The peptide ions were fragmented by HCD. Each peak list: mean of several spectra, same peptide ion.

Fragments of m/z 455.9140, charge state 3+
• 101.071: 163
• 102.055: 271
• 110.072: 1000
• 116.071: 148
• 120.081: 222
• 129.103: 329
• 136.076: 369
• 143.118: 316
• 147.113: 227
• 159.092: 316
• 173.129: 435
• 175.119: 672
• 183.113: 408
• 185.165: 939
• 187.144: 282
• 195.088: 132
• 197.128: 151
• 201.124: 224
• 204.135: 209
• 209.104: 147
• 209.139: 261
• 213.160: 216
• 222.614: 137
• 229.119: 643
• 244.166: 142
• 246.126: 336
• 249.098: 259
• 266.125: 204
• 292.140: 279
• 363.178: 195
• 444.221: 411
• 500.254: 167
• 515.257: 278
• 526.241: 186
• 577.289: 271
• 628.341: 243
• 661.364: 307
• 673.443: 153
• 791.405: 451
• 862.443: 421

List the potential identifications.
VLPGHAYIAPGDR
Confidence in the match: confident
Alternatives: nothing close

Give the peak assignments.
175.119 → y1
444.221 → y4
222.614 → y4²⁺
515.257 → y5
628.341 → y6
791.405 → y7
862.443 → y8
500.254 → y9²⁺
577.289 → y11²⁺
213.160 → b2
185.165 → a2
195.088 → internal-GH
209.104 → internal-HA
266.125 → internal-GHA
292.140 → internal-PGH
363.178 → internal-PGHA
526.241 → internal-PGHAY
110.072 → imm(H)
136.076 → imm(Y)

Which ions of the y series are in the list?
y1, y4, y5, y6, y7, y8, y9 and y11.

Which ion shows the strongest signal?
The ion observed at m/z 110.072 is imm(H). It represents the immonium ion of histidine.